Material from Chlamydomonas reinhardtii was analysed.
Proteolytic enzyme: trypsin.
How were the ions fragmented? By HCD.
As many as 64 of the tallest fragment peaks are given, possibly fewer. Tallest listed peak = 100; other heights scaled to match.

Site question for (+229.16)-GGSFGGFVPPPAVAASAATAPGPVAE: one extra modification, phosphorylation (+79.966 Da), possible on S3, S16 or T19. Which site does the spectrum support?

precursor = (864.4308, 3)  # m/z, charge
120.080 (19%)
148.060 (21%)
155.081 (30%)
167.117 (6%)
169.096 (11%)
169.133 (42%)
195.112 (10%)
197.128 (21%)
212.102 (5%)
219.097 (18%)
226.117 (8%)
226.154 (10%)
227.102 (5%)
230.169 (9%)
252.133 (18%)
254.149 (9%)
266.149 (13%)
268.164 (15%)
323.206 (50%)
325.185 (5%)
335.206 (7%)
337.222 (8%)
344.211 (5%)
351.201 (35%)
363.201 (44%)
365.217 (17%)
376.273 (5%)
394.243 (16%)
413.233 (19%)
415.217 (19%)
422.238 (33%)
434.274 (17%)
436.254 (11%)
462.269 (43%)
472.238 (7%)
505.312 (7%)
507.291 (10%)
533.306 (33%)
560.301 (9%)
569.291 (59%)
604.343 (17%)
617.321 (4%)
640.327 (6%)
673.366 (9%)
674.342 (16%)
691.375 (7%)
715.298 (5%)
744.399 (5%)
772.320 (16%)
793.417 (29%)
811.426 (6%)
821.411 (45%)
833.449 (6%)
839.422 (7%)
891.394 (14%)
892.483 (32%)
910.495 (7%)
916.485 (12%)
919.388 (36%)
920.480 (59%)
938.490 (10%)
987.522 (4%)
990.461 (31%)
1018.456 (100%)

b6 at 772.320, b7 at 919.388 and b8 at 1018.456 can be matched with the modification on S3, but not with it on S16. Modification at S3 explains b6 at 772.320, b7 at 919.388 and b8 at 1018.456; modification at T19 does not. The modification resides on S3; written in full, (+229.16)-GGS(+79.97)FGGFVPPPAVAASAATAPGPVAE.

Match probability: 99%
Ions assigned: y1 (148.060), y2 (219.097), y4 (415.217), y5 (472.238), y6 (569.291), y7 (640.327), b2 (344.211), b5 (715.298), b6 (772.320), b7 (919.388), b8 (1018.456), b3-H3PO4 (413.233), b4-H3PO4 (560.301), b5-H3PO4 (617.321), b6-H3PO4 (674.342), b7-H3PO4 (821.411), b8-H3PO4 (920.480), a7 (891.394), a8 (990.461), internal APG (226.117), internal PGP (252.133), internal GPV (254.149), internal PPA (266.149), internal PAV (268.164), internal GPVA (325.185), internal PGPV (351.201), internal PPPA (363.201), internal PPAV (365.217), internal PGPVA (422.238), internal PPAVA (436.254), internal PPPAV (462.269), internal PPAVAA (507.291), internal PPPAVA (533.306), imm(F) (120.080), cleaved tag (230.169)